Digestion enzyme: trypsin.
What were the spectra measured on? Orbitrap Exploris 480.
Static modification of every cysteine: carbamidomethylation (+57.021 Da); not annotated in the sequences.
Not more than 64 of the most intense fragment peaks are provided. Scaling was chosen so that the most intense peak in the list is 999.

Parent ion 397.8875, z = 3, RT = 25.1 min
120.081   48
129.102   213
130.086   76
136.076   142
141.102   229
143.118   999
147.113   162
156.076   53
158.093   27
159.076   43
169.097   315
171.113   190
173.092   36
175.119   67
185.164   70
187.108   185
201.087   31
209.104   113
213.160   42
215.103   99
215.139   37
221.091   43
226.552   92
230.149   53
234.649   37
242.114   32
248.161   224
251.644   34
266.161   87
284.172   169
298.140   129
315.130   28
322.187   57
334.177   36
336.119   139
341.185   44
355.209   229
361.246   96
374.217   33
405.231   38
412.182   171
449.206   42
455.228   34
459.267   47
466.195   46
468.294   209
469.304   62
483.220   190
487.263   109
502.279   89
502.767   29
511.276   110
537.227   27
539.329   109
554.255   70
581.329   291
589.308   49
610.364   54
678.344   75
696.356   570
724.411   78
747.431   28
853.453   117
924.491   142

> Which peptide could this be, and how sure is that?
GLPAENAAIAHK
Confidence: secure

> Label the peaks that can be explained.
- y1, 147.113
- y2, 284.172
- y3, 355.209
- y4, 468.294
- y4++, 234.649
- y5, 539.329
- y6, 610.364
- y7, 724.411
- y8, 853.453
- y9, 924.491
- y10++, 511.276
- y10+++, 341.185
- b2, 171.113
- y1-H2O, 129.102
- y1-NH3, 130.086
- y2-H2O, 266.161
- y10-NH3++, 502.767
- a2, 143.118
- int. PAE, 298.140
- int. AEN, 315.130
- int. IAH, 322.187
- int. PAEN, 412.182
- int. PAENA, 483.220
- int. PAENAA, 554.255